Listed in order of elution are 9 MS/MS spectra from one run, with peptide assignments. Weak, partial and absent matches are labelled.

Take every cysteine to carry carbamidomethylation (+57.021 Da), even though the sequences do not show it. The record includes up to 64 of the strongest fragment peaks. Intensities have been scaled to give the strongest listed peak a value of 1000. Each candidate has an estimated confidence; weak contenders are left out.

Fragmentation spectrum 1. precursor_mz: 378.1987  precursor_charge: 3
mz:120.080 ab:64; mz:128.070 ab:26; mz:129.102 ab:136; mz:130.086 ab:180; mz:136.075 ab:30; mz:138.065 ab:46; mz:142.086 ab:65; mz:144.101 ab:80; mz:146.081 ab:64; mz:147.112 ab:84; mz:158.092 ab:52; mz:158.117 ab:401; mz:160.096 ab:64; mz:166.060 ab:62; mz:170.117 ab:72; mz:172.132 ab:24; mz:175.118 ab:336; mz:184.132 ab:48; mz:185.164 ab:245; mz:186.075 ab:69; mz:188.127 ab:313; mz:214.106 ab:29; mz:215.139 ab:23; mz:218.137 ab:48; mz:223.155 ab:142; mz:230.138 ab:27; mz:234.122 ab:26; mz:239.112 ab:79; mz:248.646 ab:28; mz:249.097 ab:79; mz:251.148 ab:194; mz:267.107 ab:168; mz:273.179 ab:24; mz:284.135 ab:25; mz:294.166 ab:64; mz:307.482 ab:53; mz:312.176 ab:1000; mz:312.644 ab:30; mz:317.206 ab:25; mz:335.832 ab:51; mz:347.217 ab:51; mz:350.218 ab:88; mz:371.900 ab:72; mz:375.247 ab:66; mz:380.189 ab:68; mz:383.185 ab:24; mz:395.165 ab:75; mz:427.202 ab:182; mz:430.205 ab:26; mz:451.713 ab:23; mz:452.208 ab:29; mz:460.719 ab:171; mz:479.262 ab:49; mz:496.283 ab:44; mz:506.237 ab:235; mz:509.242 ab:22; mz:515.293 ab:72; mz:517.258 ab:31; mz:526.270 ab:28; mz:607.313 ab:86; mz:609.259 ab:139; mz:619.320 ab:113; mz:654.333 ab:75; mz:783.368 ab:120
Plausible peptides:
#1 VIHEQVN[Deamidated]HR [0.99]
Error: -3.7 ppm | Protein's organism: Homo sapiens
Peak identities: y1-NH3+ at 158.092, y1+ at 175.118, a2+ at 185.164, y3++ at 214.106, int IH-CO at 223.155, int HE-CO at 239.112, int HE-H2O at 249.097, int IH at 251.148, int HE at 267.107, y2-H2O+ at 294.166, y7+++ at 307.482, y2+ at 312.176, b3+ at 350.218, int IHE at 380.189, y6-H2O++ at 383.185, int HEQ at 395.165, y3+ at 427.202, y7-H2O++ at 451.713, y7-NH3++ at 452.208, y7++ at 460.719, b4+ at 479.262, y4-NH3+ at 509.242, y8++ at 517.258, y4+ at 526.270, b5+ at 607.313, y5+ at 654.333, y6+ at 783.368

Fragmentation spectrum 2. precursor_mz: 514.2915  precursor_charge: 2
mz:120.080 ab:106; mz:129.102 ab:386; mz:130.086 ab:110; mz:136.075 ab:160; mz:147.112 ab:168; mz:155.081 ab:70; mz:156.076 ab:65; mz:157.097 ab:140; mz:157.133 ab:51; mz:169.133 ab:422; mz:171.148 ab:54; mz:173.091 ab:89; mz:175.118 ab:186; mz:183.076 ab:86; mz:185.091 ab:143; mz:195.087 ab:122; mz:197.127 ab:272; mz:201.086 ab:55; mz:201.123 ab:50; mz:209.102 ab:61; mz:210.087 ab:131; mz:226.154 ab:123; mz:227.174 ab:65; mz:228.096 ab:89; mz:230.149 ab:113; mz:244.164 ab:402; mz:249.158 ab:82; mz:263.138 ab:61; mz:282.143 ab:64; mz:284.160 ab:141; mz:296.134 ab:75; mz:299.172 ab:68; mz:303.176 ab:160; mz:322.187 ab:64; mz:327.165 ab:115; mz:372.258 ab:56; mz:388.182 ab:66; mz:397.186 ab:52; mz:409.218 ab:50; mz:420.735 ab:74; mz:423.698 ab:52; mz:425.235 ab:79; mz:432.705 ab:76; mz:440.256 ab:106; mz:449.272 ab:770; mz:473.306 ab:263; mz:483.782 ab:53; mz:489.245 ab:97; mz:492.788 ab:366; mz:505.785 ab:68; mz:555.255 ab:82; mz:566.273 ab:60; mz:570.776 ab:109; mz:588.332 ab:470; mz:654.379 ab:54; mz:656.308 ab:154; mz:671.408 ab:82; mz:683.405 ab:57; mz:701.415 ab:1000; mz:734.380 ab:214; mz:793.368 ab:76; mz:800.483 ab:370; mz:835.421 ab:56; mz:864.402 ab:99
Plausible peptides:
#1 [Carbamyl]-SPVLDTKPK [0.99]
Error: -2.4 ppm | Protein's organism: Homo sapiens
Peak identities: y1-H2O+ at 129.102, y1-NH3+ at 130.086, y1+ at 147.112, int PV-CO at 169.133, int PV at 197.127, b2-H2O+ at 210.087, y2-H2O+ at 226.154, b2+ at 228.096, int TK at 230.149, y2+ at 244.164, a3+ at 299.172, b3+ at 327.165, y3+ at 372.258, int PVLD at 425.235, y8++ at 449.272, y4+ at 473.306, y5+ at 588.332, int PVLDTK at 654.379, y6-H2O+ at 683.405, y6+ at 701.415, y7+ at 800.483

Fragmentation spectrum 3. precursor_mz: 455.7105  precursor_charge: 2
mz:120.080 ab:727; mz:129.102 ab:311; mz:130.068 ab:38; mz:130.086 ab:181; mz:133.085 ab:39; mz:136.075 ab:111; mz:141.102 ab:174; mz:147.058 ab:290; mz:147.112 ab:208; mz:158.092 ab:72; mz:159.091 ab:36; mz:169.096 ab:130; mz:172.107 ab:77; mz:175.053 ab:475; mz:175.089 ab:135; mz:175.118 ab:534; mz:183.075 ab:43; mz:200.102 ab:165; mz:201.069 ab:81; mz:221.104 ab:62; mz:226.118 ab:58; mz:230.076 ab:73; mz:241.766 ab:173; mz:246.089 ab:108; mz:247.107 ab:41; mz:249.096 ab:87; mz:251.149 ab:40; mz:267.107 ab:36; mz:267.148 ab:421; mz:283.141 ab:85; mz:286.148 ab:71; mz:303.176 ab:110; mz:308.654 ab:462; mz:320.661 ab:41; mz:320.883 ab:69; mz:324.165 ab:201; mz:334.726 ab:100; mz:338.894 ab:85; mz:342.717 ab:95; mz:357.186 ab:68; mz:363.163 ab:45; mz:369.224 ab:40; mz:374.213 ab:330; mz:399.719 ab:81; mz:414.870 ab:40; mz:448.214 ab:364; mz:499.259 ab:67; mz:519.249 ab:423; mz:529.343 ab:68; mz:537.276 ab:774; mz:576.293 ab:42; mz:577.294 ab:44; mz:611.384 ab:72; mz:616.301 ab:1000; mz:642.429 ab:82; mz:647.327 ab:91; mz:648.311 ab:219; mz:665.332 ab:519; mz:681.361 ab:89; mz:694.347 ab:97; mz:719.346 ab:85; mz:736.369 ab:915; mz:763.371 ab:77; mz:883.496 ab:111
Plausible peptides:
#1 [Carbamyl]-MAQYAQR [0.99]
Error: -6.8 ppm | Protein's organism: Homo sapiens
Peak identities: imm. Y at 136.075, a1+ at 147.058, y1-NH3+ at 158.092, b1+ at 175.053, y1+ at 175.118, b2+ at 246.089, y2-NH3+ at 286.148, y2+ at 303.176, y3-NH3+ at 357.186, int AQY at 363.163, y3+ at 374.213, y4+ at 537.276, y5-NH3+ at 648.311, y5+ at 665.332, y6-NH3+ at 719.346, y6+ at 736.369

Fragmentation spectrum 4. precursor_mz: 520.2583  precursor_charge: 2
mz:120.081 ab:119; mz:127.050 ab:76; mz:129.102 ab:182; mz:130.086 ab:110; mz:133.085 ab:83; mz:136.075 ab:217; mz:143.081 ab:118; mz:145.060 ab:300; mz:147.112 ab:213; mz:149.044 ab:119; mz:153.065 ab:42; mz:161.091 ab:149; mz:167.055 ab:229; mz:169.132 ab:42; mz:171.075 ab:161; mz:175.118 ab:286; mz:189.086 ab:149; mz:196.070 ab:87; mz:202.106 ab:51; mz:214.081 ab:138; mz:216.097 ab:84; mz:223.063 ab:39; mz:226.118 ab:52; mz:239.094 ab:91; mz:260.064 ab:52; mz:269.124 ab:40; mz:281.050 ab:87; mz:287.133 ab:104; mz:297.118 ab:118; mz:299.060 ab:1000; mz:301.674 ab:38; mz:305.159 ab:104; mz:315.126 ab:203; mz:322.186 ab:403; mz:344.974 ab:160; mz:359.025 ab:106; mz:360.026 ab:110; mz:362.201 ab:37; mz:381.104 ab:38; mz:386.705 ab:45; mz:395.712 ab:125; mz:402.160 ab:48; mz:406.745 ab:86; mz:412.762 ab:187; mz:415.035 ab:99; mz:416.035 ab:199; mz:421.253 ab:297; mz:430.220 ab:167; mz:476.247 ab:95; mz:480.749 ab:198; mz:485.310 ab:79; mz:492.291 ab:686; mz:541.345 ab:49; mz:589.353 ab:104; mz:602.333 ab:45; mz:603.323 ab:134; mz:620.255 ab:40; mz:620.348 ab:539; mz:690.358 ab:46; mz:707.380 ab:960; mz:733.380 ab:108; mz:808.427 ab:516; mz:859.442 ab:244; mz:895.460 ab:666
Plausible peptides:
#1 [Carbamyl]-TSTSQAVFR [0.99]
Error: -7.1 ppm | Protein's organism: Homo sapiens
Peak identities: imm. F at 120.081, b1+ at 145.060, int ST-CO at 161.091, int ST-H2O at 171.075, y1+ at 175.118, int ST at 189.086, b2-H2O+ at 214.081, int SQ at 216.097, int SQA-H2O at 269.124, int SQA at 287.133, y2-NH3+ at 305.159, b3-H2O+ at 315.126, y2+ at 322.186, y7-H2O++ at 395.712, b4-H2O+ at 402.160, y3+ at 421.253, y4+ at 492.291, y5-NH3+ at 603.323, y5+ at 620.348, y6-NH3+ at 690.358, y6+ at 707.380, y7+ at 808.427, y8+ at 895.460

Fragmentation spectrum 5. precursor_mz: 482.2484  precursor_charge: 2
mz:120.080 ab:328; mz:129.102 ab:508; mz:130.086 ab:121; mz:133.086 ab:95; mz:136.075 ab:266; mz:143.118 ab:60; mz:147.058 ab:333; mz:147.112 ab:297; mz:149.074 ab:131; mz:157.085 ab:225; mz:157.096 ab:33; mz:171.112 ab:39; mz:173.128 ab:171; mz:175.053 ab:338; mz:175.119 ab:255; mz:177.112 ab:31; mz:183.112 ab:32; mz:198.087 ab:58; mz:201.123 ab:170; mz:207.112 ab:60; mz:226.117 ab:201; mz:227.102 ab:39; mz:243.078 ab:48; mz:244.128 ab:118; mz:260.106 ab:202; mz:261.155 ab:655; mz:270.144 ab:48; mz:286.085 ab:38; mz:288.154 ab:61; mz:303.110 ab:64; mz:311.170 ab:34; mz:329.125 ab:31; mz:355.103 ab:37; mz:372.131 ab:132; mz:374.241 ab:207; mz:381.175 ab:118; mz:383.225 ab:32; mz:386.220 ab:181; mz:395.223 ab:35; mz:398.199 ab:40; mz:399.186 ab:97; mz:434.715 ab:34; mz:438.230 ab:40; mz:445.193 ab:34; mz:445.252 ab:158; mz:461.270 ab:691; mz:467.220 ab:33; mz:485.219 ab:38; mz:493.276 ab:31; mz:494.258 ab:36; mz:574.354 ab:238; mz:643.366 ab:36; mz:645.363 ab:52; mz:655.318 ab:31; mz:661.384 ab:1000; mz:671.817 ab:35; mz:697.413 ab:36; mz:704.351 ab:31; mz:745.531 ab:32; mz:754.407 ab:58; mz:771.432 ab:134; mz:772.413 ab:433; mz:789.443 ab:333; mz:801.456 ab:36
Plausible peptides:
#1 [Carbamyl]-MQSLSLNK [0.99]
Error: -3.4 ppm | Protein's organism: Homo sapiens
Peak identities: y1-H2O+ at 129.102, y1-NH3+ at 130.086, a1+ at 147.058, y1+ at 147.112, int SL-CO at 173.128, b1+ at 175.053, int SL-H2O at 183.112, int SL at 201.123, y2-NH3+ at 244.128, y2+ at 261.155, int SLS-H2O at 270.144, b2-NH3+ at 286.085, int SLS at 288.154, b2+ at 303.110, b3-H2O+ at 372.131, y3+ at 374.241, y7-H2O++ at 386.220, y7++ at 395.223, y4+ at 461.270, b4-H2O+ at 485.219, y5+ at 574.354, y6+ at 661.384, y7-H2O+ at 771.432, y7-NH3+ at 772.413, y7+ at 789.443

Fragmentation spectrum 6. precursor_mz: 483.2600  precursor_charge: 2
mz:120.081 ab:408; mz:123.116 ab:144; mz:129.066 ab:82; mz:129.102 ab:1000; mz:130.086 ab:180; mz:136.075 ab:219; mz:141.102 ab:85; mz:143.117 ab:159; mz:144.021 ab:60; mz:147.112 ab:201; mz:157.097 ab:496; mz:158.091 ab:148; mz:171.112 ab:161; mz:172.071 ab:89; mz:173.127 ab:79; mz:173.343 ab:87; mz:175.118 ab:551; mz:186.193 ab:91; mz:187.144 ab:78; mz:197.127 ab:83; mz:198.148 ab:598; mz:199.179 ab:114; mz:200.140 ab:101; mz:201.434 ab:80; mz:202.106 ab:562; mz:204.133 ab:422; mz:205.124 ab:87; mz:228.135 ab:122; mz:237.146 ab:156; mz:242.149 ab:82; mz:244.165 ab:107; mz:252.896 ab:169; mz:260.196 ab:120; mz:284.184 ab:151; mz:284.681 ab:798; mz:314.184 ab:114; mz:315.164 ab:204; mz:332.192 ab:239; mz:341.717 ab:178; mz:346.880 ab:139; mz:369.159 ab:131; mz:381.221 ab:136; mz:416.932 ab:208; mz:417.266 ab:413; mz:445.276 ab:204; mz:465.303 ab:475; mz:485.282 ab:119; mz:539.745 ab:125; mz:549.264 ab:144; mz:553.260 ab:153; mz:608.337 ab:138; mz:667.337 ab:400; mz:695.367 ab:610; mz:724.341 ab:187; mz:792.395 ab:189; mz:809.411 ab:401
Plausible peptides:
#1 [Carbamyl]-LNSYIQGK [0.90]
Error: +7.9 ppm | Protein's organism: Homo sapiens
Peak identities: a1+ at 129.102, y1-NH3+ at 130.086, imm. Y at 136.075, y1+ at 147.112, b1+ at 157.097, y2+ at 204.133, y3-NH3+ at 315.164, y3+ at 332.192, y4+ at 445.276, y5+ at 608.337, y6+ at 695.367, y7+ at 809.411

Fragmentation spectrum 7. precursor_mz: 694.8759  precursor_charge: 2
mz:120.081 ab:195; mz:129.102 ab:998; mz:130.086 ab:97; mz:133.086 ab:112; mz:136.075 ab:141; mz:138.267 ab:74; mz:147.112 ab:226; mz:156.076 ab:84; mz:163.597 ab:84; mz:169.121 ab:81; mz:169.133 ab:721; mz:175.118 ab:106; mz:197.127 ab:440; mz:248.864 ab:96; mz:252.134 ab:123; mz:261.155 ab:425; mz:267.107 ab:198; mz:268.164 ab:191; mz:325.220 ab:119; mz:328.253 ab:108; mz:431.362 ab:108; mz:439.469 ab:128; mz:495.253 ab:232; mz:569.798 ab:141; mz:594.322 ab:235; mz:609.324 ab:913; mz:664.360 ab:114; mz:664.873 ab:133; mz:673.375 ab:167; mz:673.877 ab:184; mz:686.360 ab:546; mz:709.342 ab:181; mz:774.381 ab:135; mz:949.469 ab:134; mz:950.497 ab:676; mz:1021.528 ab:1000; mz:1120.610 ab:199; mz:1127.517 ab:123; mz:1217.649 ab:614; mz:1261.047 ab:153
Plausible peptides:
#1 [Carbamyl]-KPVAGALDVSFNK [0.99]
Error: -6.3 ppm | Protein's organism: Homo sapiens
Peak identities: imm. F at 120.081, y1-H2O+ at 129.102, y1-NH3+ at 130.086, y1+ at 147.112, int PV-CO at 169.133, int PV at 197.127, b2-NH3+ at 252.134, y2+ at 261.155, int PVA at 268.164, y4+ at 495.253, y5+ at 594.322, y12++ at 609.324, prec-NH3++ at 686.360, y6+ at 709.342, y9+ at 950.497, y10+ at 1021.528, y11+ at 1120.610, y12+ at 1217.649

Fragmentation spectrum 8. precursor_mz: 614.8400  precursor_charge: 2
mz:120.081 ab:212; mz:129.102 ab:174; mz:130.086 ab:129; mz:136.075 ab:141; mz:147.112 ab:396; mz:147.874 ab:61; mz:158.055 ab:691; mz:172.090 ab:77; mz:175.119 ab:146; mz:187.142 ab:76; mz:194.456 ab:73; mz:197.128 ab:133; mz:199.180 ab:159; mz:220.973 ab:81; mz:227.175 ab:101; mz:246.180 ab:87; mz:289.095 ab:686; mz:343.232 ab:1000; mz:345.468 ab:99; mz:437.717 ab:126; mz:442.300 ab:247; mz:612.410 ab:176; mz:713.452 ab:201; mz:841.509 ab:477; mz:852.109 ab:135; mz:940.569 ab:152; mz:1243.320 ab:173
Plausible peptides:
#1 [Carbamyl]-NMVQTAVVPVK [0.90]
Error: +0.7 ppm | Protein's organism: Homo sapiens
Peak identities: y1-H2O+ at 129.102, y1-NH3+ at 130.086, y1+ at 147.112, b1+ at 158.055, int VP at 197.128, y2+ at 246.180, b2+ at 289.095, y3+ at 343.232, y4+ at 442.300, y6+ at 612.410, y7+ at 713.452, y8+ at 841.509, y9+ at 940.569

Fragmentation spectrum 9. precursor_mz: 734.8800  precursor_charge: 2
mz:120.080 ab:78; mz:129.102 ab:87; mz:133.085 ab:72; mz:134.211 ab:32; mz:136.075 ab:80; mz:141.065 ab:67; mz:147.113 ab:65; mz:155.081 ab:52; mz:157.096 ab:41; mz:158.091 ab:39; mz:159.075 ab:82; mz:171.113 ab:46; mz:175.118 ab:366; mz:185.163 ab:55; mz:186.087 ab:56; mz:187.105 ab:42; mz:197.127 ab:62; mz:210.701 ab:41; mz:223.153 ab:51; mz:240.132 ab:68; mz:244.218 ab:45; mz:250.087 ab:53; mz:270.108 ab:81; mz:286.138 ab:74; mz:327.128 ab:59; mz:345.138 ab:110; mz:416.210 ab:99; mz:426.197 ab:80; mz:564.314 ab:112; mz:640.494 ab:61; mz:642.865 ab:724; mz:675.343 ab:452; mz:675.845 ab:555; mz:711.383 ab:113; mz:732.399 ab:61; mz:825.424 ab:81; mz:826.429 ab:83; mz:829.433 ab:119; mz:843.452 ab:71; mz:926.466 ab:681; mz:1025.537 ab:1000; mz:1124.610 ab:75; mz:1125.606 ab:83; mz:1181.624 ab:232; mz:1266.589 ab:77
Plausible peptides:
#1 GTQGVVTNFEIFR at M+1 [0.75]
#2 GTQ[Deamidated]GVVTNFEIFR [0.15]
The 1 Da shift has two readings: isotope or deamidation.
Protein's organism: Homo sapiens
Peak identities (top candidate): imm. F at 120.080, int GV-CO at 129.102, b2-H2O+ at 141.065, int GV at 157.096, y1-NH3+ at 158.091, b2+ at 159.075, y1+ at 175.118, int QG at 186.087, b3-NH3+ at 270.108, b4-NH3+ at 327.128, b5-NH3+ at 426.197, y4+ at 564.314, y5+ at 711.383, y6+ at 825.424, y6+ iso1 at 826.429, y7+ at 926.466, y8+ at 1025.537, y9+ at 1124.610, y9+ iso1 at 1125.606, y10+ at 1181.624

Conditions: This one is from Homo sapiens. HEK293 protein digest; peptides focused on 7 cm IPG strips (pH 3-10 linear or other gradients), strips cut into pieces, peptides eluted and analysed by LC-MS/MS on a Q Exactive. Sample details: run type: fraction series; strain: HEK293; material: cells; dose: 1 mg peptide; fraction: 04. Peptides were produced with trypsin as the protease. The data were collected using HCD fragmentation.